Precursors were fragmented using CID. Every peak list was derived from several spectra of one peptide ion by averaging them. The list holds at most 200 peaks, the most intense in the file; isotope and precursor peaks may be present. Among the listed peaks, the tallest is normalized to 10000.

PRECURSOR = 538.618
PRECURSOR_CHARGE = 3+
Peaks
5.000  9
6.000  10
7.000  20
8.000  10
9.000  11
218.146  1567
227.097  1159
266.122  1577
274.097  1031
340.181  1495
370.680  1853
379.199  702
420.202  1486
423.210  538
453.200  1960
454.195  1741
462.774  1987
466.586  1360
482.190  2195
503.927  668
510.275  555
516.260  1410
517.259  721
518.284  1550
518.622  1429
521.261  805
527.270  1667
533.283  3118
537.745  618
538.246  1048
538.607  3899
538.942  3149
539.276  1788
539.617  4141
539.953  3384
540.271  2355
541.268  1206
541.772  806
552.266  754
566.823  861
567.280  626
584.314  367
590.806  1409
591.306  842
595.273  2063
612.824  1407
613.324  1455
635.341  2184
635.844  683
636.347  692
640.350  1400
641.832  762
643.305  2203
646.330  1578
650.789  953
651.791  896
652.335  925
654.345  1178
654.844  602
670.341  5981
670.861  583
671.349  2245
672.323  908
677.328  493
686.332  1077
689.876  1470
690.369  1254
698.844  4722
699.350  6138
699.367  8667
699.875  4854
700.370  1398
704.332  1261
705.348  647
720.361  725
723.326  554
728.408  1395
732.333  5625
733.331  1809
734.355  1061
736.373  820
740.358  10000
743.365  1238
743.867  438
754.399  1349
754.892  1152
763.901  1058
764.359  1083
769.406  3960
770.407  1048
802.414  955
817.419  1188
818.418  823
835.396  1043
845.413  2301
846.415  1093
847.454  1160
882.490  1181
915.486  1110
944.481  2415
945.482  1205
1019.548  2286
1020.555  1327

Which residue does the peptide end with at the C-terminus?
The residue is lysine (K).

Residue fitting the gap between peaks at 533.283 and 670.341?
Between the peaks lies a gap of 137.058, matching histidine (H), for which the residue mass is 137.059.

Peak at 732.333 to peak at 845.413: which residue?
The two peaks differ by 113.080; this matches leucine or isoleucine (L/I), residue mass 113.084.

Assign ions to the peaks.
218.146 y2, 266.122 internal-GAH, 274.097 b3, 379.199 internal-GAHI, 420.202 y4, 423.210 b8^2, 453.200 internal-HLSD, 454.195 a5, 466.586 y13^3, 482.190 b5, 510.275 y9^2, 516.260 y5-17, 517.259 y5-17+i, 533.283 y5, 538.607 precursor^3, 538.942 precursor^3+i, 539.276 precursor^3+2i, 541.268 b10^2, 541.772 b10^2+i, 566.823 y10^2, 567.280 a6, 595.273 b6, 635.341 y11^2, 635.844 y11^2+i, 636.347 y11^2+2i, 652.335 y6-18, 670.341 y6, 670.861 y12^2, 671.349 y6+i, 698.844 b13^2, 699.350 b13^2+i, 699.367 y13^2, 699.875 y13^2+i, 700.370 y13^2+2i, 704.332 a7, 732.333 b7, 733.331 b7+i, 734.355 b14^2, 763.901 y14^2, 769.406 y7, 770.407 y7+i, 817.419 a8, 818.418 a8+i, 845.413 b8, 846.415 b8+i, 882.490 y8, 944.481 b9, 945.482 b9+i, 1019.548 y9, 1020.555 y9+i

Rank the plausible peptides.
- SEGAHIHIVHLSDAK, 0.99